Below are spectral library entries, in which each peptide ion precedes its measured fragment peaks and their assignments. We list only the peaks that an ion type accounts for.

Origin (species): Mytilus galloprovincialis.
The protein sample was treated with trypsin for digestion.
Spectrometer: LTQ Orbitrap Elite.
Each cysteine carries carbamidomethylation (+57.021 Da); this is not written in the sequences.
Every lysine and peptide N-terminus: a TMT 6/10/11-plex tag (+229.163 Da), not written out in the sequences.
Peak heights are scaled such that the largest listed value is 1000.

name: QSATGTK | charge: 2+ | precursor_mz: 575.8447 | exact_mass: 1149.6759
M/Z  RelativeIntensity  Ion
230.170  1000  intact tag
330.233  331  a(1)
358.229  357  b(1)
376.276  598  y(1)
417.265  38  a(2)
477.324  78  y(2)
488.303  103  a(3)
516.298  177  b(3)
534.345  215  y(3)
617.342  155  b(4)
635.393  217  y(4)
674.368  119  b(5)
706.430  134  y(5)
747.421  77  a(6)
775.411  42  b(6)
793.467  592  y(6)
Probability: 99%

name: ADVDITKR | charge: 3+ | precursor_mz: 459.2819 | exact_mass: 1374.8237
M/Z  RelativeIntensity  Ion
112.087  61  Imm-R-NH3
158.092  52  y(1)-NH3
175.119  291  y(1)
230.170  462  intact tag
273.213  46  a(1)
301.207  47  b(1)
373.759  32  y(4)²⁺
416.234  391  b(2)
487.308  50  a(3)
515.302  119  b(3)
515.349  92  y(2)-NH3
616.397  232  y(3)-NH3
630.329  1000  b(4)
633.420  45  y(3)
729.480  50  y(4)-NH3
743.413  62  b(5)
746.504  30  y(4)
844.510  44  y(5)-NH3
Probability: 98%

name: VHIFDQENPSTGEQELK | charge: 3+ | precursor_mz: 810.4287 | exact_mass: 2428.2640
M/Z  RelativeIntensity  Ion
101.070  78  Imm-Q
102.055  59  Imm-E
110.071  60  Imm-H
120.081  108  Imm-F
157.097  87  internal-PS-CO
159.076  47  internal-TG
167.081  65  internal-PS-H2O
185.092  56  internal-PS
187.071  35  internal-GE
212.103  59  internal-NP
223.155  51  internal-HI-CO
230.170  422  intact tag
244.092  83  internal-DQ
251.150  38  internal-HI
263.102  33  internal-FD
301.244  107  a(1)
329.238  284  b(1)
376.276  544  y(1)
391.161  35  internal-FDQ
438.302  81  a(2)
466.297  1000  b(2)
489.359  367  y(2)
513.245  45  internal-HIFD
551.386  123  a(3)
579.381  598  b(3)
600.391  44  y(3)-H2O
618.402  385  y(3)
698.457  48  a(4)
726.449  312  b(4)
729.433  138  y(4)-NH3
746.460  300  y(4)
841.476  881  b(5)
857.489  39  y(5)-H2O
875.504  81  y(5)
914.505  54  y(6)-H2O
932.525  449  y(6)
941.536  73  a(6)
969.535  251  b(6)
1015.555  70  y(7)-H2O
1033.570  319  y(7)
1070.582  107  a(7)
1098.574  259  b(7)
1102.587  45  y(8)-H2O
1120.602  170  y(8)
1184.621  35  a(8)
1195.593  55  b(8)-NH3
1212.622  312  b(8)
1217.656  342  y(9)
Probability: 99%

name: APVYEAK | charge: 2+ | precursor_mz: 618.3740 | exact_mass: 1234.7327
M/Z  RelativeIntensity  Ion
136.076  358  Imm-Y
230.170  1000  intact tag
273.212  317  a(1)
301.207  360  b(1)
376.275  205  y(1)
398.261  47  b(2)
447.313  152  y(2)
469.333  43  a(3)
497.327  81  b(3)
576.352  104  y(3)
660.389  81  b(4)
739.417  255  y(4)
789.431  121  b(5)
838.484  101  y(5)
935.542  387  y(6)
Probability: 99%